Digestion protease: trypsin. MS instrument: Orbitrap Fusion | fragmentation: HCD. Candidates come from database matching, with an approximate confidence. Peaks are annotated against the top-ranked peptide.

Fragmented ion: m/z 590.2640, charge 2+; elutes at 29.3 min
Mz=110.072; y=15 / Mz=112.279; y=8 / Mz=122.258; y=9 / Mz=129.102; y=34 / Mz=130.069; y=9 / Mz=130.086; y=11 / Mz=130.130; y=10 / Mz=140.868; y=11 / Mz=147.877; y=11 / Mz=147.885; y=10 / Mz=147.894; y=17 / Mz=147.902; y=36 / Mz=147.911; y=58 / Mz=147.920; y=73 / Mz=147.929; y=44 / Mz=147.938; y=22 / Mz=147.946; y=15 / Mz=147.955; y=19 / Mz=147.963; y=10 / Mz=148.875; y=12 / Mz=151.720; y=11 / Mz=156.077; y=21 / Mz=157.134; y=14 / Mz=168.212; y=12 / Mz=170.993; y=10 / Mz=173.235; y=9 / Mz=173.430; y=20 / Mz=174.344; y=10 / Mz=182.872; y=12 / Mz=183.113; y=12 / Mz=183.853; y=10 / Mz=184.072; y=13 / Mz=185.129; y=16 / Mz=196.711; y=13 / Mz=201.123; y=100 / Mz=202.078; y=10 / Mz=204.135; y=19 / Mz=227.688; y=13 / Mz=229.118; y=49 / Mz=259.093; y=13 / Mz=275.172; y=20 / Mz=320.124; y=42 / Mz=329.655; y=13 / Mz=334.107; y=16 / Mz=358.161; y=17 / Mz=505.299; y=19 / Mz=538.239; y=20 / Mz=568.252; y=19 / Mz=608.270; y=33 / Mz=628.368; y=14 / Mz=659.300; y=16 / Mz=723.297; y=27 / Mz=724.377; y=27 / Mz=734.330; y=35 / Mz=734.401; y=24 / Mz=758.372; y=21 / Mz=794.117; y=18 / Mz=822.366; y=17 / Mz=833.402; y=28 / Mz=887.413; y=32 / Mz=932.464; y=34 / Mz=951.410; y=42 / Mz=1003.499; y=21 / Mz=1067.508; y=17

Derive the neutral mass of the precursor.
From (m/z − 1.00728) × 2 we get 1178.513 Da.

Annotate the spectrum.
129.102 (y1-H2O), 130.086 (y1-NH3), 201.123 (a2), 204.135 (y2), 229.118 (b2), 275.172 (y3), 334.107 (internal-DAM(ox)), 358.161 (b3), 608.270 (y6), 659.300 (y7-CH4SO), 723.297 (y7), 758.372 (y8-CH4SO), 822.366 (y8), 887.413 (y9-CH4SO), 951.410 (y9)

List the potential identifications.
VEEVDAM(ox)DAGK
Conf.: 99%

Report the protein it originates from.
Alpha-1,4 glucan phosphorylase (pygma, B5DG55, Salmo salar), residues 716 to 726.

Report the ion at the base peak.
The peak at m/z 201.123 is a2: the first 2 residues (VE), charge 1+, minus CO.